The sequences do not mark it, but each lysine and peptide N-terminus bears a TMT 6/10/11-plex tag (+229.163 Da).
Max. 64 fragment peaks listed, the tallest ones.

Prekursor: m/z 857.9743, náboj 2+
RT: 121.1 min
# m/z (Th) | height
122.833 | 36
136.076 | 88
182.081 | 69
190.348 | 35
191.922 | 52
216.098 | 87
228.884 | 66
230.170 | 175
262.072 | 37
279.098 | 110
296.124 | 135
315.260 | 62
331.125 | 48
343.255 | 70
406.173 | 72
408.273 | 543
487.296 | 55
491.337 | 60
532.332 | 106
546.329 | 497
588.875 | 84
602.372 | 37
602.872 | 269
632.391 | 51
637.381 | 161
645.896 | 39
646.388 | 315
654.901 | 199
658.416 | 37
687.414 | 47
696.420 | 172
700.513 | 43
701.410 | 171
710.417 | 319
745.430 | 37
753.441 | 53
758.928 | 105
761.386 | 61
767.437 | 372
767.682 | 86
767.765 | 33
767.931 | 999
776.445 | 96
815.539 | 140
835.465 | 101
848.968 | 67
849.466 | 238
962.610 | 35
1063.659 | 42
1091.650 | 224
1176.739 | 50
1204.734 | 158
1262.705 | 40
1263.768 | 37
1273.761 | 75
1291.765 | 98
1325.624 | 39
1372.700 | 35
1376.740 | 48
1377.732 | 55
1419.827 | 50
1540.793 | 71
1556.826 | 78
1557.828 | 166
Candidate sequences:
  IKDFELSQNY | 99%
Formula: C73[13C]8H125N15[15N]2O23 | Monoisotopic mass: 1713.9343 Da | Mass error: -0.2 ppm | Intensity explained: 54% | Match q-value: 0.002 | Order taken from the database: none
Peak annotations:
136.076 → imm Y
182.081 → y1
216.098 → int(SQ)
230.170 → intact tag
279.098 → y2-NH3
296.124 → y2
315.260 → a1
343.255 → b1
406.173 → y3-H2O
546.329 → b5^2
602.872 → b6^2
637.381 → b7-H2O^2
646.388 → b7^2
700.513 → b2
701.410 → b8-H2O^2
710.417 → b8^2
758.928 → b9-NH3^2
767.437 → b9^2
815.539 → b3
848.968 → p-H2O^2
849.466 → p-NH3^2
962.610 → b4
1063.659 → a5
1091.650 → b5
1176.739 → a6
1204.734 → b6
1263.768 → a7
1273.761 → b7-H2O
1291.765 → b7
1372.700 → y9
1419.827 → b8

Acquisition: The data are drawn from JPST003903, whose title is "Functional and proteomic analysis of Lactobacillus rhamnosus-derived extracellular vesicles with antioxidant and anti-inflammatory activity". Organism of origin: Lacticaseibacillus rhamnosus. Recorded for this sample: strain: BS-Pro-8 (KCTC 15876BP); material: bacterial vesicles (extracellular vesicles and cell-derived vesicles, pooled); method: TMT 6-plex, nano-LC C18, Orbitrap Exploris 480; tmt channels: extracellular vesicles and cell-derived vesicles. Enzyme: trypsin. Fragmentation was carried out by HCD.